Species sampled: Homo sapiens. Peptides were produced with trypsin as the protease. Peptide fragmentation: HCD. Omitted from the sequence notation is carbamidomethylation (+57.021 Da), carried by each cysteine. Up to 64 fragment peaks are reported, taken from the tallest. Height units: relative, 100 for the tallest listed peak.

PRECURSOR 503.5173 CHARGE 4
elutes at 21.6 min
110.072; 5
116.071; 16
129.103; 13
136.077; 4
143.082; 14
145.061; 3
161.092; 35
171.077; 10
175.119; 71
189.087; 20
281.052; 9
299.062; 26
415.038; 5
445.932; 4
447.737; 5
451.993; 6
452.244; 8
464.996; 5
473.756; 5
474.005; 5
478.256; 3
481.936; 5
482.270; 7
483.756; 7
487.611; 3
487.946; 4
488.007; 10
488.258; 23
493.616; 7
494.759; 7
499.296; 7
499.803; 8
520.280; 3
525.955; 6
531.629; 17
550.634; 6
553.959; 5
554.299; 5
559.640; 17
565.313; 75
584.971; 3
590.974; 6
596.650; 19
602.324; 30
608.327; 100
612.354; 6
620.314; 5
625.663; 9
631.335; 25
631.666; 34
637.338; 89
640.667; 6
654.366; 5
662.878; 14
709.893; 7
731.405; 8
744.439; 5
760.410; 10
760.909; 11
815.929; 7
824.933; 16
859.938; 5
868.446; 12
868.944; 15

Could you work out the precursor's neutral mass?
Result 2010.040 Da; calc: (m/z − 1.00728) × 4.

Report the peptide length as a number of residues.
Peptide length = 17 residues.

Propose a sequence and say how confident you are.
TSETNHTSRPRLKNVDR
Certainty: confident, 99%

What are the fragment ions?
[(110.072, "immonium H"), (161.092, "a2"), (171.077, "b2-H2O"), (175.119, "y1"), (189.087, "b2"), (478.256, "y16^4"), (493.616, "y12^3"), (499.296, "y8^2"), (531.629, "y13^3"), (565.313, "y14^3"), (608.327, "y15^3"), (612.354, "y10-NH3^2"), (637.338, "y16^3"), (662.878, "y11-NH3^2"), (731.405, "y12-NH3^2"), (744.439, "y6")]